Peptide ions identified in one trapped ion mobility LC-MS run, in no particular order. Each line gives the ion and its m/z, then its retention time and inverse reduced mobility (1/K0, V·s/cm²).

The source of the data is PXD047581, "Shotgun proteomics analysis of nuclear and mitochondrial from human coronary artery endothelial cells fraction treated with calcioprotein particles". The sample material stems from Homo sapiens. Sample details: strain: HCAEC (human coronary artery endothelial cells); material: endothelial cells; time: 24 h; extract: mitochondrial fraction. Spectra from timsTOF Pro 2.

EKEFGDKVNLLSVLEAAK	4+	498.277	41.5	0.821
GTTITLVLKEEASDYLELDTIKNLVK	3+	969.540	50.4	1.183
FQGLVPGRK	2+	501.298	12.3	0.846
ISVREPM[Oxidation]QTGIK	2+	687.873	12.7	0.958
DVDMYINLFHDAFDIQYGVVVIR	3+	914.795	53.5	1.131
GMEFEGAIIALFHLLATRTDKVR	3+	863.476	52.8	1.087
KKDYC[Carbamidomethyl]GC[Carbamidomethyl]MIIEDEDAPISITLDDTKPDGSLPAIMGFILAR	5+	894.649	51.8	1.117
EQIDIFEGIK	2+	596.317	37.5	0.901
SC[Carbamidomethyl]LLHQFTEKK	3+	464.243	12.9	0.734
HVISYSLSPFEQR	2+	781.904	28.2	1.025
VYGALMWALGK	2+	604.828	42.7	0.906
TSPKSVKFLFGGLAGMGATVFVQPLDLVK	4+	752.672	51.5	1.059
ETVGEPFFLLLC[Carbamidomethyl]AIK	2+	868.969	53.6	1.097
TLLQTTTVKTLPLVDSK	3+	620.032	48.0	0.828
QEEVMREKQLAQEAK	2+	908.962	45.4	1.105
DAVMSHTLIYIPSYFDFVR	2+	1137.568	51.7	1.262
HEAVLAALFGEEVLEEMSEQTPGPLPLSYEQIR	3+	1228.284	53.3	1.159
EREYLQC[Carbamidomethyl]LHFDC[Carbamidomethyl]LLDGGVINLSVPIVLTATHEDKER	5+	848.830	50.9	1.061
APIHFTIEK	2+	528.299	18.6	0.857
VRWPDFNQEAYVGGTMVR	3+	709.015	37.2	0.881
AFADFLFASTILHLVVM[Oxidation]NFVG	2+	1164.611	54.7	1.390
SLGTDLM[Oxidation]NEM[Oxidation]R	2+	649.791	14.9	0.918
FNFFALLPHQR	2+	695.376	46.0	1.031
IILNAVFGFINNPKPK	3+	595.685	45.7	0.891
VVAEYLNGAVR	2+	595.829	22.5	0.879
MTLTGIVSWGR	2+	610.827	40.7	0.917
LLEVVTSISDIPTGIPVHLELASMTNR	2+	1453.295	51.4	1.446
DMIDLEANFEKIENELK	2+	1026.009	50.5	1.207
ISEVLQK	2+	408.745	11.1	0.753
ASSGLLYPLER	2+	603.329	31.0	0.925
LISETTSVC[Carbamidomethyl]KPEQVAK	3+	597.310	15.3	0.867
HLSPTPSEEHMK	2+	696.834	30.9	0.967
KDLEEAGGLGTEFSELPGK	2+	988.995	31.7	1.152
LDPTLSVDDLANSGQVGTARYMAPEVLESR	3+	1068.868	54.1	1.099
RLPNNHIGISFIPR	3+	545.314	26.2	0.875
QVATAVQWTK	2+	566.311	17.5	0.877
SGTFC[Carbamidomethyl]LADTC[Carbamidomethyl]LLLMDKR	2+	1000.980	42.6	1.243
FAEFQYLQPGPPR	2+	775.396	34.9	1.024